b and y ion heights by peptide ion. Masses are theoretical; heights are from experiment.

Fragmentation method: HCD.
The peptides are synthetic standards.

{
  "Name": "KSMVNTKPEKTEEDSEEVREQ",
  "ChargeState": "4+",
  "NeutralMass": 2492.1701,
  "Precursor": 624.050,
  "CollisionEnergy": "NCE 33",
  "mzs": [147.076, 216.134, 266.148, 276.119, 347.175, 395.218, 432.220, 446.243, 501.589, 508.266, 531.289, 539.931, 560.286, 568.923, 568.942, 572.313, 611.956, 622.837, 645.304, 660.331, 661.334, 683.319, 716.341, 739.834, 751.880, 760.022, 783.041, 789.032, 789.374, 804.355, 809.393, 852.882, 876.406, 917.430, 991.433, 1120.475, 1249.518],
  "intensities": [90, 6, 2, 9, 7, 3, 52, 11, 5, 4, 77, 14, 11, 7, 7, 5, 7, 4, 6, 100, 45, 4, 62, 13, 78, 5, 10, 21, 63, 6, 10, 72, 36, 9, 18, 8, 3],
  "annotation": ["y1", "b2", "y4++", "y2", "b3", "b7++", "y3", "b4", "b13+++", "b9++", "y4", "b14+++", "b5", "y14+++", "b15+++", "b10++", "b16+++", "b11++", "y16+++", "y5", "b6", "y17+++", "y18+++", "y12++", "b13++", "y19+++", "b20+++", "y20+++", "y6", "y13++", "b14++", "y14++", "y7", "b16++", "y8", "y9", "y10"]
}

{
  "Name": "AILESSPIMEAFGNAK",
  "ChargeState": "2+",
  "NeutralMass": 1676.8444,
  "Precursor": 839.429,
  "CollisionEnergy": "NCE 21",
  "mzs": [147.113, 185.128, 218.150, 298.213, 332.193, 389.214, 427.255, 514.287, 536.283, 539.273, 582.790, 601.319, 607.320, 626.306, 690.827, 736.362, 747.369, 803.911, 811.456, 867.403, 942.496, 980.487, 1071.539, 1077.540, 1142.576, 1164.572, 1251.604, 1289.645, 1380.646, 1493.730],
  "intensities": [3, 17, 4, 22, 3, 13, 29, 12, 9, 4, 1, 23, 13, 1, 8, 11, 57, 2, 6, 12, 4, 3, 4, 100, 3, 30, 43, 3, 18, 6],
  "annotation": ["y1", "b2", "y2", "b3", "y3", "y4", "b4", "b5", "y5", "y10++", "y11++", "b6", "y6", "y12++", "y13++", "y7", "y14++", "y15++", "b8", "y8", "b9", "y9", "b10", "y10", "b11", "y11", "y12", "b12", "y13", "y14"]
}

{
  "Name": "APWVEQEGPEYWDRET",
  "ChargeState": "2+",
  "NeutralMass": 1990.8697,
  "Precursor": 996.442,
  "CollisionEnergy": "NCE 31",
  "mzs": [120.066, 169.097, 355.176, 405.209, 454.245, 520.236, 548.241, 583.287, 706.315, 711.346, 769.823, 840.389, 869.379, 897.410, 912.397, 936.913, 960.924, 998.421, 1095.474, 1123.505, 1152.496, 1281.538, 1286.569, 1409.597, 1538.639, 1637.708, 1823.787],
  "intensities": [1, 43, 100, 43, 40, 22, 2, 23, 27, 13, 1, 14, 24, 5, 2, 2, 13, 3, 32, 2, 87, 38, 2, 32, 46, 19, 6],
  "annotation": ["y1", "b2", "b3", "y3", "b4", "y4", "y8++", "b5", "y5", "b6", "y12++", "b7", "y6", "b8", "y14++", "b15++", "y15++", "y7", "y8", "b10", "y9", "y10", "b11", "y11", "y12", "y13", "y14"]
}